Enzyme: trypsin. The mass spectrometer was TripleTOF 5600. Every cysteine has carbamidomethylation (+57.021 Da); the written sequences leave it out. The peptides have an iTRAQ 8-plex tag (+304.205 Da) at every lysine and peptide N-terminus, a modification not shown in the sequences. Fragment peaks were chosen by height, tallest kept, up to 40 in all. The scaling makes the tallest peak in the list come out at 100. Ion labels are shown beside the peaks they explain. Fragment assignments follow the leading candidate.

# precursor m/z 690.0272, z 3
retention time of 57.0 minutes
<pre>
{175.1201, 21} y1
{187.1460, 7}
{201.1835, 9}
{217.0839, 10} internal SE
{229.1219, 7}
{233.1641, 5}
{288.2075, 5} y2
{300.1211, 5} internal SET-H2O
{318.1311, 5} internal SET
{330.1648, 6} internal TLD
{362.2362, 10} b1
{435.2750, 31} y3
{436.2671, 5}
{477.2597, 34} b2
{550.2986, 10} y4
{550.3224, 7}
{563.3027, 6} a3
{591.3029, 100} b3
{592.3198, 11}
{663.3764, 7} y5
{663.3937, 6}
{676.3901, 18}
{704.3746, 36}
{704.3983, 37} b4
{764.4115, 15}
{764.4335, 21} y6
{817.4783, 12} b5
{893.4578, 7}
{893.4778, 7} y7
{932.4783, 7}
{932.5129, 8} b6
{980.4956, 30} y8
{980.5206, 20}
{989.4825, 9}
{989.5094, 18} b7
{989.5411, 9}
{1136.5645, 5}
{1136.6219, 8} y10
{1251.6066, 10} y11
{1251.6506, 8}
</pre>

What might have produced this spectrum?
GDNLIDGVSETLDFLR, 99%